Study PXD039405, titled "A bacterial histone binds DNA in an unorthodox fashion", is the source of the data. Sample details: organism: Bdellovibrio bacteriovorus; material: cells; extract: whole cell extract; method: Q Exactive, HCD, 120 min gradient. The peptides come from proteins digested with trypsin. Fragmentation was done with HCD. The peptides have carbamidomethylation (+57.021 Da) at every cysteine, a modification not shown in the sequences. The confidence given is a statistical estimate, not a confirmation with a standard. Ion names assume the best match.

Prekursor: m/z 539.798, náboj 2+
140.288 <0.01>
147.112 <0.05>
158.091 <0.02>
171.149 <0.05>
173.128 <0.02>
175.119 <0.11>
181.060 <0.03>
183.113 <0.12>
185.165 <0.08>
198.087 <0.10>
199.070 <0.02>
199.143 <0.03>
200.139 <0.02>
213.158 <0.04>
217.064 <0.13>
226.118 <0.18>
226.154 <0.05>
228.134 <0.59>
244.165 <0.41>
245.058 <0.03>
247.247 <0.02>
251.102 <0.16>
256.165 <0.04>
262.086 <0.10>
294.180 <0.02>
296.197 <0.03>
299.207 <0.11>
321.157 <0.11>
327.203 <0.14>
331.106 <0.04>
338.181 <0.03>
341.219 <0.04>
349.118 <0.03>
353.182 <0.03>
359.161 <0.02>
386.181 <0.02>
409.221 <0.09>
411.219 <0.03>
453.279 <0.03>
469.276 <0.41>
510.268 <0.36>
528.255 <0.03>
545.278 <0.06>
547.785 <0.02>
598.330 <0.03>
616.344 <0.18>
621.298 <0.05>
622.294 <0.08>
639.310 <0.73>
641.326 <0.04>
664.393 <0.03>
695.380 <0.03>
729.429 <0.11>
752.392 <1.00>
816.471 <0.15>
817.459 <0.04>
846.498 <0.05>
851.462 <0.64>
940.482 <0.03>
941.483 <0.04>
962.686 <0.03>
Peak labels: 175.12 -> y1 +R; 338.18 -> y2 +Y; 409.22 -> y3 +A; 510.27 -> y4 +T; 639.31 -> y5 +E; 752.39 -> y6 +L; 851.46 -> y7 +V; 228.13 -> b3 +AGV; 327.20 -> b4 +V; 158.09 -> y1-NH3; 321.16 -> y2-NH3; 621.30 -> y5-H2O; 200.14 -> a3; 299.21 -> a4; 171.15 -> VV-CO internal; 185.17 -> VL-CO internal; 199.14 -> VV internal; 213.16 -> VL internal; 256.17 -> GVV internal
Assignment: AGVVLETAYR
Match probability: 99%
Formula: C48H79N13O15 | Calculated mass: 1077.5819 Da | Bond coverage: 7 of 9 | Protein match: Adventurous gliding motility protein T (B9G79_14340, A0A1Z3NB13) | Position in protein: 180-189
Likely interfering peptide: M[Oxidation]NSLFPQPK, charge 2, m/z 539.28; its peaks: 147.11 -> y1; 244.17 -> y2; 262.09 -> b2; 349.12 -> b3; 469.28 -> y4; 616.34 -> y5; 729.43 -> y6